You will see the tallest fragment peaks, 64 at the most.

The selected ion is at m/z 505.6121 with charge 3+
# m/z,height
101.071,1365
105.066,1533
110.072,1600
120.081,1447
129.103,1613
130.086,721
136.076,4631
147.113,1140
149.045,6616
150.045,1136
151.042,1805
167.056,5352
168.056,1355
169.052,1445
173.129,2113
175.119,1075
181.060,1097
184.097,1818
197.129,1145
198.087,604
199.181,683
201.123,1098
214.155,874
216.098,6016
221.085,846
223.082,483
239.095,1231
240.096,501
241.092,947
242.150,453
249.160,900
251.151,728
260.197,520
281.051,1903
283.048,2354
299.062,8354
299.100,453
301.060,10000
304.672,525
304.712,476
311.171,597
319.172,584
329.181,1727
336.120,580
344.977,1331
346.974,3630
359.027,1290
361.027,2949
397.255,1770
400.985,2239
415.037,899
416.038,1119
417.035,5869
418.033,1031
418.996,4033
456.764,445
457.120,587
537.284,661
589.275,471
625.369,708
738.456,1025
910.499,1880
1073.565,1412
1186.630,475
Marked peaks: 101.071 [Imm-Q]; 110.072 [Imm-H]; 129.103 [y1-18]; 130.086 [y1-17]; 136.076 [Imm-Y]; 147.113 [y1]; 173.129 [a2]; 201.123 [b2]; 260.197 [y2]; 304.672 [y4-17^2]; 311.171 [b3-18]; 329.181 [b3]; 397.255 [y3]; 537.284 [y8^2]; 625.369 [y4]; 738.456 [y5]; 910.499 [y7]; 1073.565 [y8]
Proposed peptide: ISQLYGDLK[+100.0160]HLK
Certainty: 99%
Alternatives: nothing close
Modifications: succinylation on K9; Elemental formula: C69H111N17O21; Calculated mass: 1513.8140 Da; Precursor mass error: +0.3 ppm; Bond coverage: 9 of 11; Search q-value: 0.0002; Source protein: Succinate dehydrogenase [ubiquinone] flavoprotein subunit, mitochondrial (Sdha, Q8K2B3); Position in protein: 539-550; Taxon: Mus musculus; Measured neutral mass: 1513.814 Da; Residues whose order the peaks leave open: I1-S2, G6-D7

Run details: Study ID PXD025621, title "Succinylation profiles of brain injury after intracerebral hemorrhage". The biological source of the sample is Mus musculus. Sample conditions: strain: C57BL/6; material: brain tissue; treatment: sham (saline injection); time: 3 days after surgery; extract: succinyllysine-enriched peptides. Proteolysis: trypsin. Measured on Q Exactive HF (HCD).